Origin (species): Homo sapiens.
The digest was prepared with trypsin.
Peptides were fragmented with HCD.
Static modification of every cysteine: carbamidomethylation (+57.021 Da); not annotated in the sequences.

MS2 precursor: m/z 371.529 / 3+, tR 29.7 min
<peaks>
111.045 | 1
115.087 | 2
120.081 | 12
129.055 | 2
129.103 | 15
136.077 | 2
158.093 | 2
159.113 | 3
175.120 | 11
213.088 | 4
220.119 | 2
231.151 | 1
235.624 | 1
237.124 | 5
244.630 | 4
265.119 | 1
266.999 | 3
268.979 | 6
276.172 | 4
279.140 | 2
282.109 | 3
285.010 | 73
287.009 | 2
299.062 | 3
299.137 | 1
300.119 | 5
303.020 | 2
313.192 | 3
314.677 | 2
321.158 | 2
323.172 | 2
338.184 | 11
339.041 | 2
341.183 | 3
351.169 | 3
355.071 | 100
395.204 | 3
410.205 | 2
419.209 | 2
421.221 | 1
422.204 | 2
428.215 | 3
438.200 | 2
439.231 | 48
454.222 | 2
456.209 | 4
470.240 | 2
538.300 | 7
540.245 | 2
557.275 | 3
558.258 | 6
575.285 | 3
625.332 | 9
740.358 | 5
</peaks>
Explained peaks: {"175.120": "y1 +R", "338.184": "y2 +Y", "439.231": "y3 +T", "220.119": "y3++", "538.300": "y4 +V", "625.332": "y5 +S", "740.358": "y6 +N(+0.98)", "419.209": "y7++ +P", "276.172": "b2 +FK", "244.630": "b4++ +PN(+0.98)", "575.285": "b5 +S", "158.093": "y1-NH3", "321.158": "y2-NH3", "421.221": "y3-H2O", "422.204": "y3-NH3", "410.205": "y7-H2O++", "470.240": "b4-H2O", "235.624": "b4-H2O++", "557.275": "b5-H2O", "558.258": "b5-NH3", "279.140": "b5-H2O++", "282.109": "int(PN(+0.98)S-H2O)", "300.119": "int(PN(+0.98)S)", "341.183": "int(KPN(+0.98))", "428.215": "int(KPN(+0.98)S)", "120.081": "imm F", "136.077": "imm Y"}
First choice: FKPN(+0.98)SVTYR 98%
Theoretical neutral mass: 1111.5662 Da; Intensity explained: 39%; Protein's organism: Homo sapiens